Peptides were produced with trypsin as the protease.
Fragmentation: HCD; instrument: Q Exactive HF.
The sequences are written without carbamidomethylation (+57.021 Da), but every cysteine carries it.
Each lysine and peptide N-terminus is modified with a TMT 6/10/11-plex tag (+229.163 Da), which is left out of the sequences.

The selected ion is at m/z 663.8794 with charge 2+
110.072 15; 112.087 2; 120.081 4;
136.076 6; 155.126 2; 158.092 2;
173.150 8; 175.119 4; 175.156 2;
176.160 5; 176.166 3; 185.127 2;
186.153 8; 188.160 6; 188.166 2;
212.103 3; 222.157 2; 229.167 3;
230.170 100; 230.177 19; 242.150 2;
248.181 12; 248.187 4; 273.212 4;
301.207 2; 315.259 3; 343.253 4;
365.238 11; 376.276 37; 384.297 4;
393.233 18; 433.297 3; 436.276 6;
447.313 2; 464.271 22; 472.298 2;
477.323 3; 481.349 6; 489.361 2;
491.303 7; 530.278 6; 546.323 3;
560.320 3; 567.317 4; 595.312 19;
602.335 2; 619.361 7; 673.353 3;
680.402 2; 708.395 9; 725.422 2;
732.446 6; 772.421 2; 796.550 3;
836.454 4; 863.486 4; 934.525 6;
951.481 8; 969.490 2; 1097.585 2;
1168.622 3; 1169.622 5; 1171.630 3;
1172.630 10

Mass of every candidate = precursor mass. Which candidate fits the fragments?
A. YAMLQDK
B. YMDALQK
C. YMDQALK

A; YAMLQDK.

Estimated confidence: 99%
What each peak is: 376.276 -> y1 | 491.303 -> y2 | 619.361 -> y3 | 732.446 -> y4 | 863.486 -> y5 | 934.525 -> y6 | 393.233 -> b1 | 464.271 -> b2 | 595.312 -> b3 | 708.395 -> b4 | 836.454 -> b5 | 951.481 -> b6 | 602.335 -> y3-17 | 365.238 -> a1 | 436.276 -> a2 | 567.317 -> a3 | 680.402 -> a4 | 136.076 -> imm. Y | 230.170 -> tag ion